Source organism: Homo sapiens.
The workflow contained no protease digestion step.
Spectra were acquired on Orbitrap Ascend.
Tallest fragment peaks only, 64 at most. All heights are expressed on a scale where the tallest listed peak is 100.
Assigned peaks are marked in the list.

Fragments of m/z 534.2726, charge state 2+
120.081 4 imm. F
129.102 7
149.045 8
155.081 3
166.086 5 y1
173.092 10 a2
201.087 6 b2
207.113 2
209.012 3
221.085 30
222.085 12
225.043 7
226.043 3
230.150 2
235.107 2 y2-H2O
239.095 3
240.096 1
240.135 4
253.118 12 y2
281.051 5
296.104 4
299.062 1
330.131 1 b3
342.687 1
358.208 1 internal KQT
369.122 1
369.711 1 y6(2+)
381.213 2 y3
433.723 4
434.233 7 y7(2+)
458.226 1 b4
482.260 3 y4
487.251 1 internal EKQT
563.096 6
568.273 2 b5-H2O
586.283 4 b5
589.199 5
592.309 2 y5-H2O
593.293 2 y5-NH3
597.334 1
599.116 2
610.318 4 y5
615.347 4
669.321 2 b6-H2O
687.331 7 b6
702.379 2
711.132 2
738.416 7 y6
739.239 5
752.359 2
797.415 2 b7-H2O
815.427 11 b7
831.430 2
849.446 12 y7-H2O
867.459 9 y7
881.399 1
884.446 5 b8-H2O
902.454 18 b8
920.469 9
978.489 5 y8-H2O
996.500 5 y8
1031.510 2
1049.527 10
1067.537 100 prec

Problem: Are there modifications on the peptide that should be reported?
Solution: None.

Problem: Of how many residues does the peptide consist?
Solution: Peptide length = 9 residues.

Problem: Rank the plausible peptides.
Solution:
1) AEEKQTKSF 99%

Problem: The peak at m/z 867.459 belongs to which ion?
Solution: For m/z 867.459, the assignment is y7: the last 7 residues (EKQTKSF), charge 1+.